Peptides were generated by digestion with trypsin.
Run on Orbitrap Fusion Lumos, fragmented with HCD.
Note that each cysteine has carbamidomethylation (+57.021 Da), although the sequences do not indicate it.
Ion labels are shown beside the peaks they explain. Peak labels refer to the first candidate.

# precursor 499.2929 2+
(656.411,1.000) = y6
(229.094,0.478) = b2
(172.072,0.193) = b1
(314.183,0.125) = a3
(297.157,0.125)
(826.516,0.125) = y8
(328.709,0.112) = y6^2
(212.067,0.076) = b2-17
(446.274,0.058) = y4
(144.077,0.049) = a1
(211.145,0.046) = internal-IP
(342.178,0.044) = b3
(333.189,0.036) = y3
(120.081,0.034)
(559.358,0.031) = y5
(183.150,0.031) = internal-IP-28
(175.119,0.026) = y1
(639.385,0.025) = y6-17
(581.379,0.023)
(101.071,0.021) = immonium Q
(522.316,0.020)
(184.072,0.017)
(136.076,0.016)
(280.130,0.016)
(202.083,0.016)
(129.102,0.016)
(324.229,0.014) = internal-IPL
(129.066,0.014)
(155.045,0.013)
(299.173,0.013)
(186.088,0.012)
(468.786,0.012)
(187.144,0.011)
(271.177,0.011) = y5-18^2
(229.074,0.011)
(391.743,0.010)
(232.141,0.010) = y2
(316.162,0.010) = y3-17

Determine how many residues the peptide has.
Length: 9 residues.

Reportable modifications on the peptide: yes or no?
Yes (carbamylation on the N-terminus).

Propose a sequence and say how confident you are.
(carb)-QGIPLITGR (strong)

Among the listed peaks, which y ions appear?
y1, y2, y3, y4, y5, y6 and y8.

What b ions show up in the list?
b1, b2 and b3.